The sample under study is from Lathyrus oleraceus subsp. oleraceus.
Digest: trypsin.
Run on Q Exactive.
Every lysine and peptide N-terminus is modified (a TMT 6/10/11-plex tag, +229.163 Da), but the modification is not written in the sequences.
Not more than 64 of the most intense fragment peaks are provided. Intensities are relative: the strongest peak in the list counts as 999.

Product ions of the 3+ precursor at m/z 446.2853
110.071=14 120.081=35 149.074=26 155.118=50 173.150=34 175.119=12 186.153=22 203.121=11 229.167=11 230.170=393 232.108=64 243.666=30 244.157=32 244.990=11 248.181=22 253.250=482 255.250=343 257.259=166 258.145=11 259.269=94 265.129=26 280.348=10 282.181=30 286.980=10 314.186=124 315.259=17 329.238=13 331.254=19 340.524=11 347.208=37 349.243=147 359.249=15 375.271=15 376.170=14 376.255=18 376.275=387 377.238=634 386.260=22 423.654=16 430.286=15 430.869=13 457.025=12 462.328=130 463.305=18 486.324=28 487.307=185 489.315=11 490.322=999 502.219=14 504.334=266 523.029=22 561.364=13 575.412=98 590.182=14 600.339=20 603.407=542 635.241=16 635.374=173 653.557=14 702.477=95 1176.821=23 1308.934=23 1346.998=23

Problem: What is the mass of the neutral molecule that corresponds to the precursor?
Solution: Result 1335.834 Da; calc: (m/z − 1.00728) × 3.

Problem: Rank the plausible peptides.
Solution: FLIVMQK
Confidence: 99%

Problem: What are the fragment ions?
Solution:
490.32,b2
377.24,b1
603.41,b3
230.17,tag ion
376.28,y1
504.33,y2
487.31,y2-NH3
635.37,y3
349.24,a1
462.33,a2
575.41,a3
702.48,b4
120.08,imm(F)
244.16,y2-NH3 2+
486.32,y2-H2O
359.25,y1-NH3

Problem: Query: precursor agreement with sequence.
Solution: Referenced to the computed m/z of 446.2857, the error is -1.0 ppm.

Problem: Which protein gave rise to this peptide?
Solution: 40S ribosomal protein S15a-1 (KIW84_071294, A0A9D4VJ20, Pisum sativum), residues 37 to 43; number of other genes with the same peptide: 1.

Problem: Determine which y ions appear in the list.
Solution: y1, y2 and y3.